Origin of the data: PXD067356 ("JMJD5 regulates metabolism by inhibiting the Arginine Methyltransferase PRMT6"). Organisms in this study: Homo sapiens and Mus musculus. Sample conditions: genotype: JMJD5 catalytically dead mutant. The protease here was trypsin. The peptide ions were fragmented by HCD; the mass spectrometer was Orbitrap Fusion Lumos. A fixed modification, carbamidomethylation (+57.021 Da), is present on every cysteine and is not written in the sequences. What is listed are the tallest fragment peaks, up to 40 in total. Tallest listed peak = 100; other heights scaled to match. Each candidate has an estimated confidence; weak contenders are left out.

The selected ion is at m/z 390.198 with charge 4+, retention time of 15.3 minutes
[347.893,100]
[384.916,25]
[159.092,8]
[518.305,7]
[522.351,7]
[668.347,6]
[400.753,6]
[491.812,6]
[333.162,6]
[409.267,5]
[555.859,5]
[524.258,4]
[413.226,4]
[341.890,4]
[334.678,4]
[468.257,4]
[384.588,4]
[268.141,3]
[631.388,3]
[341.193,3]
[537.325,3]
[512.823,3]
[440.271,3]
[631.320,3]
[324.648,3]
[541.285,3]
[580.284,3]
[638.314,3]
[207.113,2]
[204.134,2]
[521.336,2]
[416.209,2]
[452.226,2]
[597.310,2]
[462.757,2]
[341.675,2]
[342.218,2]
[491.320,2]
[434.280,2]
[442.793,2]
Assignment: QRQQWYAQQHGK, 0.99
PTMs: none
Molecular formula: C68H100N24O19
Share of listed intensity explained: 17%
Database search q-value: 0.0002
Measured neutral mass: 1556.763 Da
Peak identities:
immonium W	159.092
y2	204.134
b2-17	268.141
y6^2+	334.678
y3	341.193
b3	413.226
y7^2+	416.209
b4-17	524.258
b4	541.285
y5-17	580.284
y5	597.310
y6	668.347